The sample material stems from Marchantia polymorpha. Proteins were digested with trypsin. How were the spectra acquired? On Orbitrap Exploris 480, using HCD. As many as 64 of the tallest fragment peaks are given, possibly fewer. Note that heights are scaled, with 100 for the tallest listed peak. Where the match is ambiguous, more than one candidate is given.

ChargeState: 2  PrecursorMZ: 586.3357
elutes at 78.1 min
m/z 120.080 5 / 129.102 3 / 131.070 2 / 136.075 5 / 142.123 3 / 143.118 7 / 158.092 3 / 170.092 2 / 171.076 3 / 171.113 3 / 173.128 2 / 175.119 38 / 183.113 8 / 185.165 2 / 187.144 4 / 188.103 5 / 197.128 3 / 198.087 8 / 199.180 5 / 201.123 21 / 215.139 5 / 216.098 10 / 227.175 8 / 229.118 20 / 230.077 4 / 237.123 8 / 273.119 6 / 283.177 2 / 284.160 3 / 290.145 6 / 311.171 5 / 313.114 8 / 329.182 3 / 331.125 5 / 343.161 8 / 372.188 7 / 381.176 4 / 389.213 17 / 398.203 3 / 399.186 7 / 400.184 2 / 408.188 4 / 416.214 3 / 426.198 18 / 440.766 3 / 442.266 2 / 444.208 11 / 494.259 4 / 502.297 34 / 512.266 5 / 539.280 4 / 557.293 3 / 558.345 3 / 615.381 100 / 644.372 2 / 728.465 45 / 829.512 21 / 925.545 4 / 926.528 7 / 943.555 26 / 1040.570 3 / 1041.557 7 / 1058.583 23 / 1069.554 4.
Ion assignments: y1 +R 175.119, y2 +D 290.145, y3 +V 389.213, y4 +I 502.297, y5 +L 615.381, y6 +I 728.465, y7 +T 829.512, y8 +N 943.555, y9 +D 1058.583, b2 +LD 229.118, b3 +N 343.161, b4 +T 444.208, b5 +I 557.293, y1-NH3 158.092, y2-NH3 273.119, y3-NH3 372.188, y8-H2O 925.545, y8-NH3 926.528, y9-H2O 1040.570, y9-NH3 1041.557, b4-H2O 426.198, b5-H2O 539.280, a2 201.123, a4 416.214, TI-CO internal 187.144, NT-CO internal 188.103, TI-H2O internal 197.128, NT-H2O internal 198.087, IL-CO internal 199.180, TI internal 215.139, NT internal 216.098, IL internal 227.175, DN internal 230.077, NTI-H2O internal 311.171, DNT-H2O internal 313.114, NTI internal 329.182, DNT internal 331.125, NTIL internal 442.266
Proposed peptide: LDNTILIVDR
Match confidence: almost certain, 99%
Other contenders: none
Mods: none | Molecular formula: C51H90N14O17 | Precursor mass error: -3.4 ppm | Cleavages seen: 9 of 9 | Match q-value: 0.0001